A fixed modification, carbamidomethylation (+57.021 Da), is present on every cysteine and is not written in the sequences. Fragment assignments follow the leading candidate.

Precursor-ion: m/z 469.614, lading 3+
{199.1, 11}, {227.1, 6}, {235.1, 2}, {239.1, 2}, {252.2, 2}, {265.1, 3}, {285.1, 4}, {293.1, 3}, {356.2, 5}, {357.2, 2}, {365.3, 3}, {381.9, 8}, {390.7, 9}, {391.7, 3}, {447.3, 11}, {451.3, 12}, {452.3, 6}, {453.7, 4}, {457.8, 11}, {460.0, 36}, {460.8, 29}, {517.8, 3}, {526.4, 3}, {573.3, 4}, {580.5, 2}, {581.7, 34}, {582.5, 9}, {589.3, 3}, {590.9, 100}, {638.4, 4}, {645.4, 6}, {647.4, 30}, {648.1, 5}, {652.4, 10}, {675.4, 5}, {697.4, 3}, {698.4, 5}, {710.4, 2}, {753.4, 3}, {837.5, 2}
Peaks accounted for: none
Leading candidate: unidentified
Observed mass: 1405.820 Da

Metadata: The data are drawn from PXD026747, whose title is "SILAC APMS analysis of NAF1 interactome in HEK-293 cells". This one is from Homo sapiens. Recorded for this sample: strain: Flp-In T-REx 293; material: cells; time: 3 h induction. Proteins were subjected to digestion with trypsin. Run on LTQ Orbitrap Elite. Fragment tolerance: 0.5 m/z.